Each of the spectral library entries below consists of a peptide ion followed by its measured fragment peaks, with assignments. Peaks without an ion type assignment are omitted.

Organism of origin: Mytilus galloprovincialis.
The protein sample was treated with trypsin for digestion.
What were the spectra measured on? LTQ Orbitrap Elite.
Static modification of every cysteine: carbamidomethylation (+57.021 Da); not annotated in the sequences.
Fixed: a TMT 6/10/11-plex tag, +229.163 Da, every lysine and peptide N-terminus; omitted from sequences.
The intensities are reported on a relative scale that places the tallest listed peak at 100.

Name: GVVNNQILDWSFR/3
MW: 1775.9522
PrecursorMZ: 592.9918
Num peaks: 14
120.081 20 F immonium
159.091 34 W immonium
175.119 25 y1
287.190 12 b1
358.266 18 a2
386.260 100 b2
485.327 48 b3
595.297 35 y4
599.370 46 b4
710.323 56 y5
713.415 30 b5
823.410 64 y6
841.471 22 b6
936.491 54 y7
Confidence: very strong

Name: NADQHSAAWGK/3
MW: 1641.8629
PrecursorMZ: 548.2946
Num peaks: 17
101.070 3 Q immonium
110.071 86 H immonium
159.076 3 int. SA
159.092 9 W immonium
230.170 68 whole tag
344.213 14 b1
376.275 24 y1
415.249 6 b2
415.288 3 y2-H2O
433.297 44 y2
530.276 78 b3
619.375 32 y3
630.341 15 a4
658.335 100 b4
690.412 31 y4
761.449 21 y5
848.481 24 y6
Confidence: very strong

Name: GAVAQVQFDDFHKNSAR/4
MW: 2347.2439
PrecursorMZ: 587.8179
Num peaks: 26
101.071 24 Q immonium
110.071 18 H immonium
112.087 4 R-NH3 immonium
120.081 15 F immonium
175.119 24 y1
200.104 5 int. AQ
228.136 4 int. QV
230.171 62 whole tag
330.235 10 a2
333.190 4 y3
358.230 48 b2
429.304 25 a3
430.206 4 y4-NH3
447.232 8 y4
457.299 92 b3
500.340 9 a4
528.336 100 b4
628.399 21 a5
656.395 76 b5
727.469 7 a6
755.464 14 b6
804.492 6 y5
883.523 5 b7
1203.650 4 y8
1465.739 13 y10
1576.776 6 y11-NH3
Confidence: very strong

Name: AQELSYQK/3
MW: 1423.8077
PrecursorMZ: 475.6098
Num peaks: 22
101.070 6 Q immonium
102.054 12 E immonium
136.076 77 Y immonium
230.170 45 whole tag
273.211 4 a1
301.207 21 b1
376.275 68 y1
401.271 7 a2
429.265 49 b2
486.321 4 y2-H2O
487.307 28 y2-NH3
504.333 52 y2
530.313 31 a3
541.282 3 b3-NH3
558.307 100 b3
643.393 11 a4
667.396 20 y3
671.392 30 b4
736.417 2 y4-H2O
740.413 29 b5-H2O
754.428 17 y4
758.424 27 b5
Confidence: very strong